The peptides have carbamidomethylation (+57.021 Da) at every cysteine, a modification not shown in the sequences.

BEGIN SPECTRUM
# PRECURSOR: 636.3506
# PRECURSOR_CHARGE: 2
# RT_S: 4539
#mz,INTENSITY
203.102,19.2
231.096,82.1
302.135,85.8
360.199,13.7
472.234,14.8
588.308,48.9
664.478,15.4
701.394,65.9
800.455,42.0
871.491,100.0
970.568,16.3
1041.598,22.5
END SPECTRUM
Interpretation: TEAVAVLVEQGR
Conf.: very strong, 99%
Molecular formula: C54H94N16O19; Monoisotopic mass: 1270.6881 Da; Mass error: -1.2 ppm; Share of listed intensity explained: 97%; Bond coverage: 7 of 11; From protein: Uncharacterized protein (CHLRE_02g117550v5, A8JGU6); Species: Chlamydomonas reinhardtii
Labelled peaks: 360.199 -> y_3 | 588.308 -> y_5 | 701.394 -> y_6 | 800.455 -> y_7 | 871.491 -> y_8 | 970.568 -> y_9 | 1041.598 -> y_10 | 231.096 -> b_2 | 302.135 -> b_3 | 472.234 -> b_5 | 203.102 -> a_2

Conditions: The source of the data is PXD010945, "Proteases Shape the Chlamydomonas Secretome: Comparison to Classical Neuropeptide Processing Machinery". Sample origin: Chlamydomonas reinhardtii. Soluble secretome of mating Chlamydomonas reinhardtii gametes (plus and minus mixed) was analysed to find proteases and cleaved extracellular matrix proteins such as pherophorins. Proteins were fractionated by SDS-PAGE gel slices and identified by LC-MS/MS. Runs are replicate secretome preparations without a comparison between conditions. Sample conditions: material: soluble secretome of mating gametes; extract: SDS-PAGE gel slice, tryptic digest. The proteins underwent trypsin digestion. Spectra were acquired on Orbitrap Fusion.